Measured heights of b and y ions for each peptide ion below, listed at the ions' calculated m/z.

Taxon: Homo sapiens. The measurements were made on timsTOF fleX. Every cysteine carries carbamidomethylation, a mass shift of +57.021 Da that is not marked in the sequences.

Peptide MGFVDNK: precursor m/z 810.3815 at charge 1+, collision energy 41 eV
336.138:1.00 "b3"
376.183:0.82 "y3"
435.206:0.61 "b4"
475.251:0.93 "y4"
550.233:0.78 "b5"
679.341:0.10 "y6"

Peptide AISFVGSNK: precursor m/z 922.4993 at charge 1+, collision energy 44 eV
348.188:0.79 "y3"
405.209:0.57 "y4"
419.229:0.64 "b4"
504.278:0.27 "y5"
518.297:1.00 "b5"
651.346:0.68 "y6"
738.378:0.43 "y7"

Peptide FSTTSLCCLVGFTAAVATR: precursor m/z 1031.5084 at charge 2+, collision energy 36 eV
276.167:0.71 "y2"
446.272:0.65 "y4"
588.346:0.81 "y6"
836.462:0.73 "y8"
893.484:0.70 "y9"
1373.623:1.00 "b12"
1425.698:0.75 "y13"

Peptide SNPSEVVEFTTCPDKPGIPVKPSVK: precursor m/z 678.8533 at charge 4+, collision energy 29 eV
558.361:0.32 "y5"
614.278:0.34 "b6"
681.411:1.00 "y13(2+)"
754.482:0.37 "y7"
761.427:0.55 "y14(2+)"
811.950:0.59 "y15(2+)"
862.474:0.33 "y16(2+)"
936.008:0.71 "y17(2+)"
1000.530:0.50 "y18(2+)"
1021.640:0.39 "y10"
1361.815:0.16 "y13"

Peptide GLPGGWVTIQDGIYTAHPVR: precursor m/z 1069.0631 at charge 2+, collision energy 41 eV
371.240:0.68 "y3"
508.299:0.72 "y4"
667.356:0.58 "b7"
680.384:0.94 "y6"
768.404:0.76 "b8"
843.447:1.00 "y7"
881.488:0.63 "b9"
1013.553:0.92 "y9"
1256.638:0.32 "y11"

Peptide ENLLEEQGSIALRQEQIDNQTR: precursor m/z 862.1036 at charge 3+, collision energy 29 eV
244.093:0.79 "b2"
470.261:0.30 "b4"
518.268:0.88 "y4"
599.304:0.62 "b5"
633.295:0.62 "y5"
644.324:0.86 "y10(2+)"
736.384:0.53 "y12(2+)"
864.953:0.66 "y15(2+)"
874.438:0.58 "y7"
928.982:0.10 "y16(2+)"
993.504:1.00 "y17(2+)"
1058.025:0.50 "y18(2+)"
1114.567:0.70 "y19(2+)"
1171.109:0.58 "y20(2+)"
1184.579:0.23 "b11"
1205.596:0.68 "b21(2+)"

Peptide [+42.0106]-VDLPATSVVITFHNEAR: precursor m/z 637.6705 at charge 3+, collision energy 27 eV
246.156:0.36 "y2"
494.254:0.48 "y8(2+)"
543.788:0.68 "y9(2+)"
626.300:0.34 "y5"
636.838:0.29 "y11(2+)"
639.335:0.77 "b6"
687.362:0.39 "y12(2+)"
722.881:0.43 "y13(2+)"
771.407:1.00 "y14(2+)"
773.369:0.35 "y6"
827.949:0.38 "y15(2+)"
874.417:0.35 "y7"
885.463:0.12 "y16(2+)"
924.504:0.30 "b9"
987.501:0.34 "y8"
1086.569:0.36 "y9"